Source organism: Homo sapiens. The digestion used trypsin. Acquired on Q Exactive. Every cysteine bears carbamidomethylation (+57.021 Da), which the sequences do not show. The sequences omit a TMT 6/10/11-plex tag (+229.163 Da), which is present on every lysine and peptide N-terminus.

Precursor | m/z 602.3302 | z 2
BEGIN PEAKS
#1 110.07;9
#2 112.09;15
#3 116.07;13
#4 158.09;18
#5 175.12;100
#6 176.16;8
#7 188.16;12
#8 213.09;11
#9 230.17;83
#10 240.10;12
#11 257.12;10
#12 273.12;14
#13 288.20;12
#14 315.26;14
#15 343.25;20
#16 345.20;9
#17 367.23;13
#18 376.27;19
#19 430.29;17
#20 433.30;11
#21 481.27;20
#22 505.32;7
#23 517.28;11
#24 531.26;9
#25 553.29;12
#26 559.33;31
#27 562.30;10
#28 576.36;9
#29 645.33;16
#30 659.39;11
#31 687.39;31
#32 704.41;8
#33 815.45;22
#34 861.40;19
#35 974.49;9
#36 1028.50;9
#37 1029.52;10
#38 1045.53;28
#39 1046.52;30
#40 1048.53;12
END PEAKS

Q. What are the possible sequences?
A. LSEQQVDR (99%)

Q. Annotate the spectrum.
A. 175.12 [y1] | 517.28 [y4] | 645.33 [y5] | 861.40 [y7] | 343.25 [b1] | 430.29 [b2] | 559.33 [b3] | 687.39 [b4] | 815.45 [b5] | 158.09 [y1-NH3] | 273.12 [y2-NH3] | 315.26 [a1] | 659.39 [a4] | 257.12 [QQ internal] | 112.09 [R-NH3 immonium] | 230.17 [tag ion]